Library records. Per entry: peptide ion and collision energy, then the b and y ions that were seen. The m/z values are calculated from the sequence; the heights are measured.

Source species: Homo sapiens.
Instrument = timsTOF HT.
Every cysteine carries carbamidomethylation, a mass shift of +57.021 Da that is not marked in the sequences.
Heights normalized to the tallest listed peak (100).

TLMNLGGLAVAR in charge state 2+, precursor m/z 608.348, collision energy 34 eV
peak_mz=345.22, intensity=49, annotation=y3+
peak_mz=416.26, intensity=56, annotation=y4+
peak_mz=460.22, intensity=93, annotation=b4+
peak_mz=529.35, intensity=54, annotation=y5+
peak_mz=573.31, intensity=18, annotation=b5+
peak_mz=586.37, intensity=58, annotation=y6+
peak_mz=643.39, intensity=52, annotation=y7+
peak_mz=687.35, intensity=72, annotation=b7+
peak_mz=756.47, intensity=47, annotation=y8+
peak_mz=870.52, intensity=100, annotation=y9+
peak_mz=871.47, intensity=45, annotation=b9+
peak_mz=1001.56, intensity=41, annotation=y10+

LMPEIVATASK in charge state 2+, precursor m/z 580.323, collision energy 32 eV
peak_mz=342.18, intensity=33, annotation=b3+
peak_mz=406.23, intensity=17, annotation=y4+
peak_mz=471.23, intensity=28, annotation=b4+
peak_mz=477.27, intensity=30, annotation=y5+
peak_mz=576.34, intensity=16, annotation=y6+
peak_mz=683.38, intensity=19, annotation=b6+
peak_mz=689.42, intensity=100, annotation=y7+
peak_mz=818.46, intensity=47, annotation=y8+
peak_mz=915.51, intensity=25, annotation=y9+

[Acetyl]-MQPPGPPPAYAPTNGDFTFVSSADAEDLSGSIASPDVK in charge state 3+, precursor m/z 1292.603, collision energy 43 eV
peak_mz=458.26, intensity=42, annotation=y4+
peak_mz=545.29, intensity=43, annotation=y5+
peak_mz=616.33, intensity=24, annotation=y6+
peak_mz=729.41, intensity=24, annotation=y7+
peak_mz=752.36, intensity=21, annotation=y15++
peak_mz=873.47, intensity=22, annotation=y9+
peak_mz=874.91, intensity=100, annotation=y18++
peak_mz=960.50, intensity=44, annotation=y10+
peak_mz=1149.54, intensity=57, annotation=b11+

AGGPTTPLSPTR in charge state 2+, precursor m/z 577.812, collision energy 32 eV
peak_mz=384.19, intensity=25, annotation=b5+
peak_mz=460.25, intensity=16, annotation=y4+
peak_mz=485.24, intensity=67, annotation=b6+
peak_mz=573.34, intensity=17, annotation=y5+
peak_mz=670.39, intensity=100, annotation=y6+
peak_mz=771.44, intensity=45, annotation=y7+
peak_mz=872.48, intensity=49, annotation=y8+
peak_mz=969.54, intensity=13, annotation=y9+

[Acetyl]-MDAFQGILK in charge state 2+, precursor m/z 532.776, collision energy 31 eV
peak_mz=260.20, intensity=35, annotation=y2+
peak_mz=430.30, intensity=61, annotation=y4+
peak_mz=558.36, intensity=28, annotation=y5+
peak_mz=705.43, intensity=34, annotation=y6+
peak_mz=776.47, intensity=100, annotation=y7+
peak_mz=891.49, intensity=31, annotation=y8+